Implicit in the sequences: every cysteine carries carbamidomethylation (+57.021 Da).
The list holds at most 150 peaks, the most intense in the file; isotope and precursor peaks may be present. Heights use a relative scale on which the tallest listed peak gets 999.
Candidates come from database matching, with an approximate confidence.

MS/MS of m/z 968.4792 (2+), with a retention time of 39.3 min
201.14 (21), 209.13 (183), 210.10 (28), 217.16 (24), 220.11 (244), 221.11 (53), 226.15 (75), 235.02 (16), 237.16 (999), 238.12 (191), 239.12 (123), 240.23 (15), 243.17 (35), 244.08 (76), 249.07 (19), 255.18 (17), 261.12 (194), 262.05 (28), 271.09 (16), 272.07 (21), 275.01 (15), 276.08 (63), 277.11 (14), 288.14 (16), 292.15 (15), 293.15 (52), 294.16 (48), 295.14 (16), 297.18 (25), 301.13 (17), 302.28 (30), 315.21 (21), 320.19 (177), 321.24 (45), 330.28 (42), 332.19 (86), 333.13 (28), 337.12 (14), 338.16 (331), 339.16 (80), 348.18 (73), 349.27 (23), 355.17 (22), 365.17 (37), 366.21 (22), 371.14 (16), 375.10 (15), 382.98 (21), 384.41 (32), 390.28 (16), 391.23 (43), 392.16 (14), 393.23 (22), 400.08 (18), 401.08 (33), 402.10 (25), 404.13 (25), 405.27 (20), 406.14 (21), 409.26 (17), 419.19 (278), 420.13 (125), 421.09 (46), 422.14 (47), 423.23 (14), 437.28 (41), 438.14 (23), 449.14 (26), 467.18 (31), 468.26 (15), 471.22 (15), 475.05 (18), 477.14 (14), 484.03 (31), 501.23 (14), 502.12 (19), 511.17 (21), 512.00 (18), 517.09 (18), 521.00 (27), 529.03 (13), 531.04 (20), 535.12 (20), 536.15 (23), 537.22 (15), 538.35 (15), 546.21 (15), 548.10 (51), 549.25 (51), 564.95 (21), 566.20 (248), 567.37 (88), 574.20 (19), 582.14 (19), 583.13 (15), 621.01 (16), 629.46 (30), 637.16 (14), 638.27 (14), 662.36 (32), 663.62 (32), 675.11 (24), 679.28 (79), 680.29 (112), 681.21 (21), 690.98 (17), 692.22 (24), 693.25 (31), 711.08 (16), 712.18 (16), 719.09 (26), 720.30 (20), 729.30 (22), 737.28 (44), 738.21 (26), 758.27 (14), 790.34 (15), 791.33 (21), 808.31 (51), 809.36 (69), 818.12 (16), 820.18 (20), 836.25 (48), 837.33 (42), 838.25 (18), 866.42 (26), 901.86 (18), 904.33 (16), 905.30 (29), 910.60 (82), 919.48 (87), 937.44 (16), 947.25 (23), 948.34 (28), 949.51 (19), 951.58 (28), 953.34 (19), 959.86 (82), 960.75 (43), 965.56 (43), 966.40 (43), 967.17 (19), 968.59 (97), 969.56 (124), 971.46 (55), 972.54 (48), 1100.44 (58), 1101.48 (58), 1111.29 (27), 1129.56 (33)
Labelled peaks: 261.12 -> y2 +NK, 332.19 -> y3 +A, 679.28 -> y6 +LFS, 971.46 -> y8 +YE, 237.16 -> b2 +VH, 338.16 -> b3 +T, 437.28 -> b4 +V, 680.29 -> b6 +EN, 737.28 -> b7 +G, 244.08 -> y2-NH3, 220.11 -> b2-NH3, 320.19 -> b3-H2O, 209.13 -> a2, 419.19 -> y4 or b4-H2O, 566.20 -> y5 or b5, 681.21 -> b6 isotope, 738.21 -> b7 isotope
Top candidate: VHTVENGVEYELFSANK (0.99)
PTMs: none; Molecular formula: C86H130N22O29; Monoisotopic mass: 1934.9374 Da; Explained intensity: 42%; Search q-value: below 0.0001; Protein match: Putative teichuronic acid biosynthesis glycosyltransferase TuaH (tuaH, O32267); Residues: 192-208; Species: Bacillus subtilis; Residues whose order the peaks leave open: V1-H2, E5-N6, V8-E9, Y10-E11, L12-S14, N16-K17

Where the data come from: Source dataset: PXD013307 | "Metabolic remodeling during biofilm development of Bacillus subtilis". The sample comes from Bacillus subtilis subsp. subtilis NCIB 3610 = ATCC 6051 = DSM 10. Recorded for this sample: strain: NCIB 3610; material: pellicle biofilm cells; time: 28 h. The protein sample was treated with trypsin for digestion. Fragment ions were generated by HCD. Fragment tolerance: 0.5 m/z.